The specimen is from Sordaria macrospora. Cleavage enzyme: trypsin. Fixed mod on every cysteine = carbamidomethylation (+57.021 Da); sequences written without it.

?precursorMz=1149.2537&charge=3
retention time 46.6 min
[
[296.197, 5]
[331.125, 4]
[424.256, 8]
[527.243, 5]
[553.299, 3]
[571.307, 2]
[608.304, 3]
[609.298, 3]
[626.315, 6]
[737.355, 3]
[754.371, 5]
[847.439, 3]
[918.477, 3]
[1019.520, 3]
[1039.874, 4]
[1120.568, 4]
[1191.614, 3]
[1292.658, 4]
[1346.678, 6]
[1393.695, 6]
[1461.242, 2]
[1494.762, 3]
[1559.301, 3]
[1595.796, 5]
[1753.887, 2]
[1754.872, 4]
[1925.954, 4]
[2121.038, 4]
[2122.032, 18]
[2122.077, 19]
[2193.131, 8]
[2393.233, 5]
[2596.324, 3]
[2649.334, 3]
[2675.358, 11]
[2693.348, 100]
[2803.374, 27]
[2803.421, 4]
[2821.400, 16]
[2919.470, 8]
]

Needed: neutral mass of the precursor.
M = (m/z − 1.00728) × 3 = 3444.739 Da.

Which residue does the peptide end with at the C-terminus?
Arginine, symbol R.

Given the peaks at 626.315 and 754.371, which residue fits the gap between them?
Gap: 128.056 | Match: glutamine (Q) | Residue mass: 128.059

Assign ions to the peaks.
847.439 (y7); 918.477 (y8 +A); 1019.520 (y9 +T); 1120.568 (y10 +T); 1191.614 (y11 +A); 1292.658 (y12 +T); 1393.695 (y13 +T); 1494.762 (y14 +T); 1595.796 (y15 +T); 1753.887 (y17 +SA); 1925.954 (y19 +TA); 2122.077 (y21 +PV); 2193.131 (y22 +A); 2393.233 (y24 +VT); 1346.678 (y27++ +PTT); 2919.470 (y29 +VQ); 331.125 (b3 +NDT); 527.243 (b5 +PV); 626.315 (b6 +V); 754.371 (b7 +Q); 2675.358 (y27-NH3); 2803.421 (y28-NH3); 608.304 (b6-H2O); 609.298 (b6-NH3); 737.355 (b7-NH3); 296.197 (int PVV); 424.256 (int PVVQ); 571.307 (int PTTVTA)

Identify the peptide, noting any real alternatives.
NDTPVVQPTTVTAPVTASATTTTATTATSNKNQR
Probability correct: 99%

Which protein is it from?
Peroxin 22-like protein (SMACR_07788, A0A8S8ZNP8), residues 133 to 166.